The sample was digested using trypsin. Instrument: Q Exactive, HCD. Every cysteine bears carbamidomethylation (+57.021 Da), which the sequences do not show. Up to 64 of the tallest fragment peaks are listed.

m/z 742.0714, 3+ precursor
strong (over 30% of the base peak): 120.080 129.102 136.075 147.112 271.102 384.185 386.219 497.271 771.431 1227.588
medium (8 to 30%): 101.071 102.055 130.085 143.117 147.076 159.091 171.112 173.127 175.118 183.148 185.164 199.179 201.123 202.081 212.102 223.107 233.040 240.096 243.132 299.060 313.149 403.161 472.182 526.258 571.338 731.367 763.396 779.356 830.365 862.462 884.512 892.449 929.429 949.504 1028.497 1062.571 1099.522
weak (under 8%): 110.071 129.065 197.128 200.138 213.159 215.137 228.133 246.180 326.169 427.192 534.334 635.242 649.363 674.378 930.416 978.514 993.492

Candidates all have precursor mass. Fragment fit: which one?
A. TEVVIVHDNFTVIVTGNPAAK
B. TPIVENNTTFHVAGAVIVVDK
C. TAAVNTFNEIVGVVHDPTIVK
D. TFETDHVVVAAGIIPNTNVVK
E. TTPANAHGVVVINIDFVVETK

D, TFETDHVVVAAGIIPNTNVVK.

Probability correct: 99%
Fragment matches:
147.112 → y1
246.180 → y2
173.127 → y3^2
674.378 → y6
771.431 → y7
386.219 → y7^2
884.512 → y8
830.365 → b7
929.429 → b8
1028.497 → b9
1227.588 → b12
129.102 → y1-18
130.085 → y1-17
313.149 → int(PNT)
427.192 → int(PNTN)
526.258 → int(PNTNV)
102.055 → Imm-E
110.071 → Imm-H
120.080 → Imm-F